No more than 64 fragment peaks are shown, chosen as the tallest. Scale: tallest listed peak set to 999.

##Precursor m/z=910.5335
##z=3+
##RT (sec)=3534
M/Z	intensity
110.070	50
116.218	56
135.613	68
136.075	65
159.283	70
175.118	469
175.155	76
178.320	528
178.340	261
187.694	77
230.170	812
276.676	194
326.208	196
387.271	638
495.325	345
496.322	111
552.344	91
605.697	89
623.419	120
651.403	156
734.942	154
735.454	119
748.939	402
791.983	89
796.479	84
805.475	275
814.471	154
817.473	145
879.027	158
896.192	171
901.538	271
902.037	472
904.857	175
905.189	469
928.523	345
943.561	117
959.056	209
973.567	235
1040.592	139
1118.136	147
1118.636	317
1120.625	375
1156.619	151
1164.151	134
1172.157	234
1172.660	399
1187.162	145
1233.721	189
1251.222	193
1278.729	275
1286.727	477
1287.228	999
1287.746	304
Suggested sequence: K[TMT6plex]HGVYNPNK[TMT6plex]IFGVTTLDIVR
Posterior probability: 0.75
Other possibilities: [TMT6plex]-KHGVYNPNK[TMT6plex]IFGVTTLDIVR [0.25]
These differ only in where the modification sits.
Protein match: Malate dehydrogenase, mitochondrial (MDH2, P40926)
Taxon: Homo sapiens
Peak annotations (first sequence): imm. H at 110.070; imm. Y at 136.075; y1 at 175.118; cleaved tag at 230.170; b3^2 at 276.676; b4^2 at 326.208; y3 at 387.271; b2 at 495.325; b3 at 552.344; a4 at 623.419; b4 at 651.403; b9^2 at 748.939; b5-H2O at 796.479; b10^2 at 805.475; b5 at 814.471; y7 at 817.473; b11^2 at 879.027; y14^2 at 901.538; y14^2 M+1 at 902.037; prec-NH3^3 at 904.857; prec-NH3^3 M+1 at 905.189; b6 at 928.523; y9 at 973.567; y18^2 at 1118.136; y18^2 M+1 at 1118.636; y10 at 1120.625; b17^2 at 1172.157; b17^2 M+1 at 1172.660; y11 at 1233.721

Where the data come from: Taxon: Homo sapiens. Sample conditions: material: cultured cells. Peptides were produced with trypsin as the protease. MS/MS on Orbitrap Fusion Lumos, fragmentation by HCD.